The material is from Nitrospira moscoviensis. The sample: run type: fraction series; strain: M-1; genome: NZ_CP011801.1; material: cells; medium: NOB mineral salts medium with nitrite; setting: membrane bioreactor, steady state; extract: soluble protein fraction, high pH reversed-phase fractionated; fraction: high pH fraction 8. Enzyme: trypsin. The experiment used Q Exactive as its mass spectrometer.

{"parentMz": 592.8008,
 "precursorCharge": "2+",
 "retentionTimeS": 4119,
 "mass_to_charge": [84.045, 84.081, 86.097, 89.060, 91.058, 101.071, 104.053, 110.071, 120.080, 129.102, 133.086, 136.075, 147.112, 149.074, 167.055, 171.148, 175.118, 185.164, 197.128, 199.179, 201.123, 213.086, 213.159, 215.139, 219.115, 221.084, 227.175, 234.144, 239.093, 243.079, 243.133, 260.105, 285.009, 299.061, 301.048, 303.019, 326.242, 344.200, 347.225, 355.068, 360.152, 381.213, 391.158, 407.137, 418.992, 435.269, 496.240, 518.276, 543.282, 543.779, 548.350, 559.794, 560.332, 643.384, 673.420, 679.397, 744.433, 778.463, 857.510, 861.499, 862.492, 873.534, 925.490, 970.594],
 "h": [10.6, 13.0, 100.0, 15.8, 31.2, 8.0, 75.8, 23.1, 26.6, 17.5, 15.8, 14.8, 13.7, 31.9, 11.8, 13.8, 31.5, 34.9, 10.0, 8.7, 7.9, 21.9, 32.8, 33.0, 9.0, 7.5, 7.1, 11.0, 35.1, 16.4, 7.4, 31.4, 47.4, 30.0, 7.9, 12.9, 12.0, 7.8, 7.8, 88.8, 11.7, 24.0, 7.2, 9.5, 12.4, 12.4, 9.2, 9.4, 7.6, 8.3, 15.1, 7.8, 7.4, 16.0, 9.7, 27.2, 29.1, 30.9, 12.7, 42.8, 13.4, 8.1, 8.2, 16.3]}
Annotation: 175.118 is y1 +R | 435.269 is y3 +IF | 548.350 is y4 +L | 679.397 is y5 +M | 778.463 is y6 +V | 925.490 is y7 +M(+15.99) | 260.105 is b2 +MQ | 407.137 is b3 +M(+15.99) | 861.499 is y7-CH4SO | 243.079 is b2-NH3 | 344.200 is internal VML | 84.045 is immonium Q-NH3 | 86.097 is immonium L/I | 101.071 is immonium Q | 104.053 is immonium M | 120.080 is immonium F
Peptide matches: {"MQM(+15.99)VMLIFR": "very high"}
Modifications: oxidation on M3
Formula: C52H89N13O12S3
Calculated monoisotopic mass: 1183.5916 Da
Precursor mass error: -3.8 ppm
Protein: Nitrogen regulatory protein P-II (NITMOv2_3722, A0A0K2GGY9)
Location: 1-9
Order taken from the database: M1-Q2, I7-F8
Probable co-eluting peptide: LVILTGQGLLR, 2+, precursor 591.88. Ions: 213.159 is b2 | 326.242 is b3 | 643.384 is y6 | 744.433 is y7 | 857.510 is y8 | 970.594 is y9